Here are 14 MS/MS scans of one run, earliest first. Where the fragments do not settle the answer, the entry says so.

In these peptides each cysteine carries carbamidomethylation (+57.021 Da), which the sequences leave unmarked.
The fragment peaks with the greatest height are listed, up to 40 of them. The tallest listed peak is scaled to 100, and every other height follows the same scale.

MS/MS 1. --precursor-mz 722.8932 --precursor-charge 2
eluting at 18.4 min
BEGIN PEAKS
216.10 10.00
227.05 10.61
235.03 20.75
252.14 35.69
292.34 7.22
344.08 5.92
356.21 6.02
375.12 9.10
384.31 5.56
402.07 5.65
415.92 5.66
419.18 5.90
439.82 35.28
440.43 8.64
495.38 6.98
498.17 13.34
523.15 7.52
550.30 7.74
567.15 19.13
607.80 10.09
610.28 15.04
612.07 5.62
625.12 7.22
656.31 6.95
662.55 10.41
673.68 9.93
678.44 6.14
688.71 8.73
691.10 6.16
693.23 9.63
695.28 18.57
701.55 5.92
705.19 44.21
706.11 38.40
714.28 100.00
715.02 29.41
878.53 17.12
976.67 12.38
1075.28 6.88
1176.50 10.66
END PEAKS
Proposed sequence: NHTVDRPIHSLR
How sure: 0.90
Identified fragments: 235.03 (b2-NH3+); 252.14 (b2+); 375.12 (y3+); 439.82 (y7++); 495.38 (y4-NH3+); 550.30 (b5-NH3+); 567.15 (b5+); 625.12 (y5+); 695.28 (a6+); 714.28 (p-H2O++); 878.53 (y7+); 1176.50 (y10-NH3+)

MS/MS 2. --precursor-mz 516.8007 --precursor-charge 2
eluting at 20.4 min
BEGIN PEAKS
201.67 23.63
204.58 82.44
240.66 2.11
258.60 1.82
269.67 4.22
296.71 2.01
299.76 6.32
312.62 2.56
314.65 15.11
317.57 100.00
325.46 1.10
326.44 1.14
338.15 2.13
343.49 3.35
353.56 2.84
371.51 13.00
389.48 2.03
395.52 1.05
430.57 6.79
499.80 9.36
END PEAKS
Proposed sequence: HGGLTAHIVK
How sure: 0.60
Not ruled out: none of these (prob. 0.40)
Identified fragments: nothing assigned

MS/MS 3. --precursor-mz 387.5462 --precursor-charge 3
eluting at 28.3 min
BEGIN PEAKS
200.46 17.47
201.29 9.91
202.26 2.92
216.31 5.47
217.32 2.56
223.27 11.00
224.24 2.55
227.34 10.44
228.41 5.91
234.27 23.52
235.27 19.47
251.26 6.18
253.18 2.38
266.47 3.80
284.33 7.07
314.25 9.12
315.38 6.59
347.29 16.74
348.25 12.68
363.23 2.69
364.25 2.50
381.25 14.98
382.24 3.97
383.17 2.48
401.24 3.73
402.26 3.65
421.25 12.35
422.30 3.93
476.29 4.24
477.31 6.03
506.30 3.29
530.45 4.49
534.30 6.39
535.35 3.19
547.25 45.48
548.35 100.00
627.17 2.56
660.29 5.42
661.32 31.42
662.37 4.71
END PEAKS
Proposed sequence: HIIGLMDPHK
How sure: 0.90
Identified fragments: 223.27 (a2+); 251.26 (b2+); 284.33 (y2+); 314.25 (y5++); 381.25 (y3+); 382.24 (y3+ isotope); 421.25 (b4+); 422.30 (b4+ isotope); 534.30 (b5+); 627.17 (y5+)

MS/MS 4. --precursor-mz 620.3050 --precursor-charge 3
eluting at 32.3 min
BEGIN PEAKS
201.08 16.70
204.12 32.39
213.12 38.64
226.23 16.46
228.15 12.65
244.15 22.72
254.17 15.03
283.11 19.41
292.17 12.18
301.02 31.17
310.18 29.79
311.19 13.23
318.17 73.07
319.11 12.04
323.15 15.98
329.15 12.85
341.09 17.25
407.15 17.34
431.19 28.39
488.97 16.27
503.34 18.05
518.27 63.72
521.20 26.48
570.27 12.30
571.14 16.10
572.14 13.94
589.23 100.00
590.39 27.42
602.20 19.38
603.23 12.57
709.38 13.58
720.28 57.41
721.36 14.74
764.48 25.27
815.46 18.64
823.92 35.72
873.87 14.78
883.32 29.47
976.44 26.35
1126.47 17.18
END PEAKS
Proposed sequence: IVNDKYNEYMASINGK
How sure: 0.99
Identified fragments: 204.12 (y2+); 213.12 (b2+); 310.18 (b3-NH3+); 318.17 (y3+); 431.19 (y4+); 488.97 (b8++); 518.27 (y5+); 570.27 (b5+ or b9++); 589.23 (y6+); 590.39 (y6+ isotope); 709.38 (y12++); 720.28 (y7+); 721.36 (y7+ isotope); 823.92 (y14++); 873.87 (y15++); 883.32 (y8+); 976.44 (b8+); 1126.47 (y10+)

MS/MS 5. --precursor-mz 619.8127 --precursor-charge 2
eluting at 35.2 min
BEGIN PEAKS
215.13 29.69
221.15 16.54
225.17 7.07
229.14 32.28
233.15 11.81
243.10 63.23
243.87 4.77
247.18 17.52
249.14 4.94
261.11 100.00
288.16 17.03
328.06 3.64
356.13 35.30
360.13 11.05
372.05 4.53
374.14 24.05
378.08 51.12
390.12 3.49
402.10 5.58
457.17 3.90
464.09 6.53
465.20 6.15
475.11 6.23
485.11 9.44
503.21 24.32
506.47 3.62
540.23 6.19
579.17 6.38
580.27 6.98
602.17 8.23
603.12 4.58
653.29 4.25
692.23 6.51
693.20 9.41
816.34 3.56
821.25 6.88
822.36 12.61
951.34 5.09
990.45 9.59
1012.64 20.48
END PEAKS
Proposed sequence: TFSSYLHDIR
How sure: 0.90
Identified fragments: 221.15 (a2+); 249.14 (b2+); 288.16 (y2+); 540.23 (y4+); 653.29 (y5+); 816.34 (y6+); 951.34 (b8+); 990.45 (y8+)

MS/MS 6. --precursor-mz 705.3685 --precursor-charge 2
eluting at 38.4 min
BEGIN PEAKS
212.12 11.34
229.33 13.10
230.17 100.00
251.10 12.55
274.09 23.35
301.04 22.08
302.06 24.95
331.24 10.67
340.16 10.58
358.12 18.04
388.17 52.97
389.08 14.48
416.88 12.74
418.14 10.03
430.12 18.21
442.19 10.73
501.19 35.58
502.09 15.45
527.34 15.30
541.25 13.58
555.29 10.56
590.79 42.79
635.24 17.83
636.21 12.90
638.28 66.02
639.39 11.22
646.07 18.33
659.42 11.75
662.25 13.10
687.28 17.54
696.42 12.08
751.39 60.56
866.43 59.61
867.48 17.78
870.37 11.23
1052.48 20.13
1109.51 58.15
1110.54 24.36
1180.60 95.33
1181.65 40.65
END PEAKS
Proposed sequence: TQAGWDIHIGGVR
How sure: 0.99
Identified fragments: 212.12 (b2-H2O+); 230.17 (b2+); 274.09 (y2+); 301.04 (b3+); 331.24 (y3+); 340.16 (b4-H2O+); 358.12 (b4+); 388.17 (y4+); 389.08 (y4+ isotope); 501.19 (y5+); 502.09 (y5+ isotope); 555.29 (y10++); 590.79 (y11++); 638.28 (y6+); 639.39 (y6+ isotope); 696.42 (p-H2O++); 751.39 (y7+); 866.43 (y8+); 867.48 (y8+ isotope); 1052.48 (y9+); 1109.51 (y10+); 1110.54 (y10+ isotope); 1180.60 (y11+); 1181.65 (y11+ isotope)

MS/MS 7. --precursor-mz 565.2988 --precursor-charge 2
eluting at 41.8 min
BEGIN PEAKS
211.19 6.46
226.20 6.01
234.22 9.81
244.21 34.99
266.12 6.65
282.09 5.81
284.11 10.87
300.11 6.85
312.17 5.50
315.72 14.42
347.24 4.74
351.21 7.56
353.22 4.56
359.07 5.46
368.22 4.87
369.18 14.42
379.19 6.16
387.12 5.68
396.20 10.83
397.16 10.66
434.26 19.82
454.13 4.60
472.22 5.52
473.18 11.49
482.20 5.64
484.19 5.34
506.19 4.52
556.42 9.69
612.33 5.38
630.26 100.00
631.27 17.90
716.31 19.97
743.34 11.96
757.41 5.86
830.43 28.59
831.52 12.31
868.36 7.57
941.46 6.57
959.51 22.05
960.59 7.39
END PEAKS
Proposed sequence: QGLDPIFDPK
How sure: 0.99
Identified fragments: 226.20 (y2-H2O+); 244.21 (y2+); 282.09 (b3-NH3+); 396.20 (b4-H2O+); 473.18 (y8++); 506.19 (y4+); 556.42 (p-H2O++); 716.31 (y6+); 868.36 (b8-H2O+)

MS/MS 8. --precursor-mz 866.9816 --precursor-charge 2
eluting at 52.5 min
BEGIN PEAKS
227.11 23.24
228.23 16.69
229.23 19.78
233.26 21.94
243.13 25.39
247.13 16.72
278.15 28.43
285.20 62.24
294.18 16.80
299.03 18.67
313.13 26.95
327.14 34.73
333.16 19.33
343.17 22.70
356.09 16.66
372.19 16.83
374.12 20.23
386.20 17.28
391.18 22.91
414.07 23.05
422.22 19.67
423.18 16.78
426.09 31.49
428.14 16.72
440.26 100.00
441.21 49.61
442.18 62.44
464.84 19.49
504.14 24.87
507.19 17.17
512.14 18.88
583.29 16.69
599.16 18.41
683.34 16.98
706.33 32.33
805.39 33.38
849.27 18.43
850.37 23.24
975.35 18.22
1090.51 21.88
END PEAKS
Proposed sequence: AAGLTTQDGIVTTLIMK
How sure: 0.99
Identified fragments: 278.15 (y2+); 285.20 (a4+); 313.13 (b4+); 374.12 (y3-NH3+); 386.20 (a5+); 391.18 (y3+); 414.07 (b5+); 504.14 (y4+); 706.33 (y6+); 805.39 (y7+); 1090.51 (y10+)

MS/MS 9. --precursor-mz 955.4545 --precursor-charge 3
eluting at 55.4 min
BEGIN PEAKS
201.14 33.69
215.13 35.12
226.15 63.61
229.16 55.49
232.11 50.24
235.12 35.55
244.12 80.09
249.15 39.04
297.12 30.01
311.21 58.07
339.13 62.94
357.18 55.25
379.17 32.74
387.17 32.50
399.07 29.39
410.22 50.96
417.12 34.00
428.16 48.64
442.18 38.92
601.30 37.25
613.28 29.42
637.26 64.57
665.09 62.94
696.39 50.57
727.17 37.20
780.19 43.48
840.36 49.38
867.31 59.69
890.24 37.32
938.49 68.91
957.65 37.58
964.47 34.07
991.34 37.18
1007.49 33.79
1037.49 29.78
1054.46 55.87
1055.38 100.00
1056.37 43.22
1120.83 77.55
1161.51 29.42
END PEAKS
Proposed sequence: AATIAAEDILHDIGAISM(ox)TSSDSQAM(ox)GR
How sure: 0.90
Identified fragments: 232.11 (y2+); 244.12 (b3+); 339.13 (b4-H2O+); 357.18 (b4+); 379.17 (y3+); 410.22 (b5-H2O+); 428.16 (b5+); 696.39 (b14++); 780.19 (y7+); 867.31 (y8+); 1037.49 (y10-H2O+); 1055.38 (y10+); 1056.37 (y10+ isotope)

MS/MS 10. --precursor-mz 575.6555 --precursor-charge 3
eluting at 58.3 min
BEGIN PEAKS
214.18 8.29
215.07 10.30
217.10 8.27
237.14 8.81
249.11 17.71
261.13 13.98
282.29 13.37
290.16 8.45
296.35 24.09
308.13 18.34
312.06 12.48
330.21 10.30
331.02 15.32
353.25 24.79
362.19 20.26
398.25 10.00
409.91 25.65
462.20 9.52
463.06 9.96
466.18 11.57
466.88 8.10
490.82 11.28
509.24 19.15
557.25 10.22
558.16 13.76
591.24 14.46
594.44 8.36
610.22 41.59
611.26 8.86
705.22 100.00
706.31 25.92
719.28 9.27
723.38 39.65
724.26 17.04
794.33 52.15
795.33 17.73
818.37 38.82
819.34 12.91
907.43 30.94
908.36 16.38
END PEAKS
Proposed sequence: HVAPWNILAITFTNK
How sure: 0.99
Identified fragments: 237.14 (b2+); 261.13 (y2+); 290.16 (b3-H2O+); 296.35 (b5++); 308.13 (b3+); 353.25 (b6++); 362.19 (y3+); 409.91 (b7++); 466.18 (b8++); 509.24 (y4+); 591.24 (b5+); 610.22 (y5+); 611.26 (y5+ isotope); 705.22 (b6+); 723.38 (y6+); 724.26 (y6+ isotope); 794.33 (y7+ or y14++); 818.37 (b7+); 819.34 (b7+ isotope); 907.43 (y8+); 908.36 (y8+ isotope)

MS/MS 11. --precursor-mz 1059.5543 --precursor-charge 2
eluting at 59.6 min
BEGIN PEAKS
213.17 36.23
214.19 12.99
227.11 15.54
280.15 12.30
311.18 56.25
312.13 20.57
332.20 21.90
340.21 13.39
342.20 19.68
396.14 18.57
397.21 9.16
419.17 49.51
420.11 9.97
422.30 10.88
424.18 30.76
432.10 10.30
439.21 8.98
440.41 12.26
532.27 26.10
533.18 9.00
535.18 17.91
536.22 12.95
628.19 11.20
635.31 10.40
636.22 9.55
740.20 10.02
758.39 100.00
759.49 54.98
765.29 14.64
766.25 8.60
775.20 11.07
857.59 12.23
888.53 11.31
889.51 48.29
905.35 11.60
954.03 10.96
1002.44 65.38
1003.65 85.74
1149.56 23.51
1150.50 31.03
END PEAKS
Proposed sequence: LVEPVNLGM(ox)FPFPEISGQK
How sure: 0.99
Identified fragments: 213.17 (b2+); 332.20 (y3+); 342.20 (b3+); 419.17 (y4+); 420.11 (y4+ isotope); 439.21 (b4+); 532.27 (y5+); 533.18 (y5+ isotope); 635.31 (b6-NH3+); 758.39 (y7+); 759.49 (y7+ isotope); 765.29 (b7+); 766.25 (b7+ isotope); 905.35 (y8+); 1002.44 (y9+); 1149.56 (y10+)

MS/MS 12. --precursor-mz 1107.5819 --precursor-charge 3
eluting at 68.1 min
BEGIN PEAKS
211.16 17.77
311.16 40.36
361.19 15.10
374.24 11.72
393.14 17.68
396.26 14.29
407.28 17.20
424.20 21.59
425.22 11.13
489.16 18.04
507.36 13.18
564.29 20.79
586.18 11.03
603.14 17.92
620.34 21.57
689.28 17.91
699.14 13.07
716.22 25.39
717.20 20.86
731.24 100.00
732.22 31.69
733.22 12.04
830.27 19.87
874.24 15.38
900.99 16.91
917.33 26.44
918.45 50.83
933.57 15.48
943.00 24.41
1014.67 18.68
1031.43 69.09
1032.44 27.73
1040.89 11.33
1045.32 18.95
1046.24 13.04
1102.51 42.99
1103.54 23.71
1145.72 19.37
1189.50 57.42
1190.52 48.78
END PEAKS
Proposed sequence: ISDPLYDNIPIPVPVNIGTISGGAWPSSVADR
How sure: 0.90
Identified fragments: 361.19 (y3+); 689.28 (b6+); 731.24 (y7+); 732.22 (y7+ isotope); 917.33 (y8+); 918.45 (b8+); 933.57 (y19-H2O++); 1031.43 (b9+); 1032.44 (b9+ isotope); 1040.89 (y21++); 1045.32 (y10+); 1046.24 (y10+ isotope); 1102.51 (y11+); 1103.54 (y11+ isotope); 1145.72 (y23++); 1189.50 (y12+); 1190.52 (y12+ isotope)

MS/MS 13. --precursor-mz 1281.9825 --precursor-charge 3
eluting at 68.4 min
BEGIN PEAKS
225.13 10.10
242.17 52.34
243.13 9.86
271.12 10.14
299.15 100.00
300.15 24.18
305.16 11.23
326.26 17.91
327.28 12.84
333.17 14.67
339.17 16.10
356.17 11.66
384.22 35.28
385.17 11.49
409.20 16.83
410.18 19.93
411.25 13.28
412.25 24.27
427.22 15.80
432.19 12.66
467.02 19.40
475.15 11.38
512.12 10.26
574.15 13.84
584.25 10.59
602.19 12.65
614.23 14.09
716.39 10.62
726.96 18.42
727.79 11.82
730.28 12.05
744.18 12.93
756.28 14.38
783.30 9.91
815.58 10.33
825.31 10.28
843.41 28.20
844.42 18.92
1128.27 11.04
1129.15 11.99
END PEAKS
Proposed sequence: IQGIGAGFVPDILNTEVYDEIFPVKNEEAFEYAR
How sure: 0.90
Identified fragments: 225.13 (b2-NH3+); 242.17 (b2+); 271.12 (a3+); 299.15 (b3+); 384.22 (a4+); 409.20 (y3+); 412.25 (b4+); 716.39 (a8+); 726.96 (y12++); 756.28 (y6+); 843.41 (b9+); 844.42 (b9+ isotope)

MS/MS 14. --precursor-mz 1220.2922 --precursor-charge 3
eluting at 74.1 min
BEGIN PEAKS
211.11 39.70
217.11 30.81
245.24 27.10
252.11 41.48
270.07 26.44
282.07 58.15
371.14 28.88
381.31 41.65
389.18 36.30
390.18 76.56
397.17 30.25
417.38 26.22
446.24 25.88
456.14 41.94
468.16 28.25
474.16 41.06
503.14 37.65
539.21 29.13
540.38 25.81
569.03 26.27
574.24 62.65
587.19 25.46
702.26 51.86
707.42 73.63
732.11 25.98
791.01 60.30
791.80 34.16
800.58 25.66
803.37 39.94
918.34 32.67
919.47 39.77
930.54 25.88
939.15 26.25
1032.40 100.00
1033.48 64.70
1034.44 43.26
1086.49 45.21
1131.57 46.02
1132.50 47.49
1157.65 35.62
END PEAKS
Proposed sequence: LMSAAIDTLGDQLPTAFMIAADPIAVGCLQALNEK
How sure: 0.90
Identified fragments: 217.11 (a2+); 245.24 (b2+); 252.11 (y4++); 390.18 (y3+); 446.24 (a5+); 456.14 (b5-H2O+); 474.16 (b5+); 503.14 (y4+); 574.24 (y5+); 587.19 (b6+); 702.26 (y6+ or b7+); 803.37 (b8+); 939.15 (b18++); 1032.40 (y9+); 1033.48 (y9+ isotope); 1131.57 (y10+)

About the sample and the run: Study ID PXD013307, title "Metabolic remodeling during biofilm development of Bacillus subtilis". In terms of species, the sample is from Bacillus subtilis subsp. subtilis NCIB 3610 = ATCC 6051 = DSM 10. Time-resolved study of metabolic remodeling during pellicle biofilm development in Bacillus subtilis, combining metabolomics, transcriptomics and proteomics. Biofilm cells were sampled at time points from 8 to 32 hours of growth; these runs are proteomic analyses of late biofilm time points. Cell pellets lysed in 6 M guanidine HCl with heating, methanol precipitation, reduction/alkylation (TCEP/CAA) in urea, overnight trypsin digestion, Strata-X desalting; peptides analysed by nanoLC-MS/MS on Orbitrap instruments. Experimental condition: strain: NCIB 3610; material: pellicle biofilm cells; time: 32 h. The proteins had been digested by trypsin. These are HCD spectra. The fragment scans are low resolution (about ±0.5 m/z).